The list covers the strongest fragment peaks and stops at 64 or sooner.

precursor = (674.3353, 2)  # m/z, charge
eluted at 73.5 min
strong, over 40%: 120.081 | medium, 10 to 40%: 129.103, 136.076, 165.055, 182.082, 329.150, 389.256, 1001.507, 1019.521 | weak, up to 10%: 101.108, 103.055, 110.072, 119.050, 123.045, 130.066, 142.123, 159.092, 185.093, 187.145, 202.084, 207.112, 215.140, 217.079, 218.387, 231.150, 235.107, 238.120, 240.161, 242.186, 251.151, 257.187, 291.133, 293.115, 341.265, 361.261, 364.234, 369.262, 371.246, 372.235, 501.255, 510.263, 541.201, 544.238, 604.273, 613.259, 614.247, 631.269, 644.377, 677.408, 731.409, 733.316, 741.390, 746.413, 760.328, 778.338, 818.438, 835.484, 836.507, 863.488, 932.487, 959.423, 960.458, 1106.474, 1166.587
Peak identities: 182.082 y1; 329.150 y2; 959.423 y9; 1106.474 y10; 242.186 b2; 389.256 b3; 644.377 b6; 731.409 b7; 818.438 b8; 932.487 b9; 1019.521 b10; 510.263 b10^2; 1166.587 b11; 371.246 b3-18; 372.235 b3-17; 1001.507 b10-18; 501.255 b10-18^2; 101.108 a1; 361.261 a3; 185.093 internal-PS; 202.084 internal-SN; 207.112 internal-SF-28; 235.107 internal-SF; 544.238 internal-PSASSN; 120.081 imm(F); 136.076 imm(Y)
Proposed peptide: KLFPSASSNSFY, 0.99
Modified residues: none
Molecular formula: C63H90N14O19
Precursor mass error: +4.0 ppm
Bond coverage: 8 of 11
Protein match: C3a anaphylatoxin chemotactic receptor (C3AR1, Q16581)
Taxon: Homo sapiens
Observed mass: 1346.656 Da
Stretches of unproven order: K1-L2, P4-A6

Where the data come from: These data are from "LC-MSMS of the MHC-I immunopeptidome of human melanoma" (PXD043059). The sample derives from Homo sapiens. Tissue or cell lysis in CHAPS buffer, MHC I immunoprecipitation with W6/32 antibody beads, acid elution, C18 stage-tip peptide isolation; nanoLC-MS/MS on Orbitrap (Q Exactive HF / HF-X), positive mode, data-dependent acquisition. Sample conditions: extract: MHC class I immunoprecipitated peptides. Enzyme: none (no digestion step).